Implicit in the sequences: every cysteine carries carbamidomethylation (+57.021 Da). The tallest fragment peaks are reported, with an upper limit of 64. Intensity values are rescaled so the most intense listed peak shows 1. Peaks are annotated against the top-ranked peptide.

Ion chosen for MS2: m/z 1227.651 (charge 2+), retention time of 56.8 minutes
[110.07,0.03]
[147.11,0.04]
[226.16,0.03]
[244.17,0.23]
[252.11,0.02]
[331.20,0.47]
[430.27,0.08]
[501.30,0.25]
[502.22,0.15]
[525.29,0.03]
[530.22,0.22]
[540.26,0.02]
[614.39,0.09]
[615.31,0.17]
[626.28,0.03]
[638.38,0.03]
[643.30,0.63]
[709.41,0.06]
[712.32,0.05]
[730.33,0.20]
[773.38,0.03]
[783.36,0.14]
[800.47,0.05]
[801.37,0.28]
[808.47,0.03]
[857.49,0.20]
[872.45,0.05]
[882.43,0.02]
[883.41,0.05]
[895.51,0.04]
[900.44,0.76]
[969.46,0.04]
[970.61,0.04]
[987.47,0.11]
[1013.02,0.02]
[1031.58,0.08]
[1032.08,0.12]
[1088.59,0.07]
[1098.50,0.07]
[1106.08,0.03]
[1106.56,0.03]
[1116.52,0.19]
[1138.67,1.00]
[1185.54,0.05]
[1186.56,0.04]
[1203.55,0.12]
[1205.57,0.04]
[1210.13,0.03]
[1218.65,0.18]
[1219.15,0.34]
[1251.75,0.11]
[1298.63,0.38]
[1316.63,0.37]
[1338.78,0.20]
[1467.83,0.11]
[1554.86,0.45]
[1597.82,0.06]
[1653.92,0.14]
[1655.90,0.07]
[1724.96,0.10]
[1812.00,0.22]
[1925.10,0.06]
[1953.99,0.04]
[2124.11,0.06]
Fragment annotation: 147.11 y1 +K; 244.17 y2 +P; 331.20 y3 +S; 430.27 y4 +V; 501.30 y5 +A; 614.39 y6 +I; 800.47 y7 +W; 857.49 y8 +G; 1138.67 y11 +PAL; 1251.75 y12 +I; 1338.78 y13 +S; 1467.83 y14 +E; 1554.86 y15 +S; 1653.92 y16 +V; 1724.96 y17 +A; 1812.00 y18 +S; 1031.58 y20++ +HL; 1088.59 y21++ +N; 530.22 b4; 643.30 b5 +L; 730.33 b6 +S; 801.37 b7 +A; 900.44 b8 +V; 987.47 b9 +S; 1116.52 b10 +E; 1203.55 b11 +S; 1316.63 b12 +I; 1597.82 b15 +PAL; 1953.99 b18 +GWI; 1013.02 b19++ +A; 2124.11 b20 +V; 1106.08 b21++ +S; 226.16 y2-H2O; 626.28 b5-NH3; 712.32 b6-H2O; 783.36 b7-H2O; 882.43 b8-H2O; 883.41 b8-NH3; 969.46 b9-H2O; 1098.50 b10-H2O; 1185.54 b11-H2O; 1298.63 b12-H2O; 502.22 a4; 615.31 a5; 773.38 a7; 872.45 a8; 1218.65 precursor-H2O++; 252.11 internal NH; 110.07 Imm-H; 1032.08 y20++ M+1; 1219.15 precursor-H2O++ M+1
ID: MFNHLSAVSESIPALGWIAVSPK
Chance of being right: 0.99
Modified residues: none | Calculated mass: 2453.2777 Da | Explained intensity: 95% | Bonds covered: 19 of 22 | Taxon: Homo sapiens | Neutral mass: 2453.287 Da | Residues the ladder does not order: M1-F2, P13-L15

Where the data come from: Taxonomy: Homo sapiens. Spectra were acquired by HCD fragmentation.